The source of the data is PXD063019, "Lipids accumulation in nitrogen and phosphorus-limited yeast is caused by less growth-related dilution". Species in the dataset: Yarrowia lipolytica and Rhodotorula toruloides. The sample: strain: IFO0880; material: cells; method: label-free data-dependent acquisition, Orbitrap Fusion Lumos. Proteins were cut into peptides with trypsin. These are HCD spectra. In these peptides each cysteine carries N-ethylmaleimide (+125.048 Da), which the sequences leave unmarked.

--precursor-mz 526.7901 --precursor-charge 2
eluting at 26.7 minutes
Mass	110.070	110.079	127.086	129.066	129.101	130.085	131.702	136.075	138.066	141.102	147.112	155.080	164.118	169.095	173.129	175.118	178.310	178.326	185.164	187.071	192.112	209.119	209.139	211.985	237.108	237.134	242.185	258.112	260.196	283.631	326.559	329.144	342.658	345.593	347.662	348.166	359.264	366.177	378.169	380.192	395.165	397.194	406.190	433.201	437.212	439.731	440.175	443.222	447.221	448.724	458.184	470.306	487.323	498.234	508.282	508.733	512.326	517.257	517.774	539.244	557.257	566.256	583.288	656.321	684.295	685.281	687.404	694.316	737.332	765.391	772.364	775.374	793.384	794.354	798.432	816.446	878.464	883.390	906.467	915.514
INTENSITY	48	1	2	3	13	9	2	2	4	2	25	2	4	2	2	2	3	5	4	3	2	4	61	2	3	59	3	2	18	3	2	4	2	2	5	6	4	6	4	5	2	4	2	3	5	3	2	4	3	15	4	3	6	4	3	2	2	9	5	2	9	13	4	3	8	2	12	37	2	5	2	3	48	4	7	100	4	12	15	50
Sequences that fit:
  HVEAEQVLK [0.99]
Chemical formula: C46H77N13O15 | Theoretical neutral mass: 1051.5662 Da | Share of listed intensity explained: 76% | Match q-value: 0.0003 | Measured neutral mass: 1051.566 Da | Stretches of unproven order: none
Fragment assignments:
  110.070 imm. H
  129.101 y1-H2O
  130.085 y1-NH3
  147.112 y1
  209.139 a2
  237.134 b2
  242.185 y2-H2O
  260.196 y2
  283.631 b5++
  329.144 AEQ internal
  347.662 b6++
  348.166 b3-H2O
  359.264 y3
  366.177 b3
  397.194 b7++
  437.212 b4
  458.184 EAEQ internal
  487.323 y4
  566.256 b5
  687.404 y6
  694.316 b6
  765.391 a7
  775.374 b7-H2O
  793.384 b7
  798.432 y7-H2O
  816.446 y7
  906.467 b8
  915.514 y8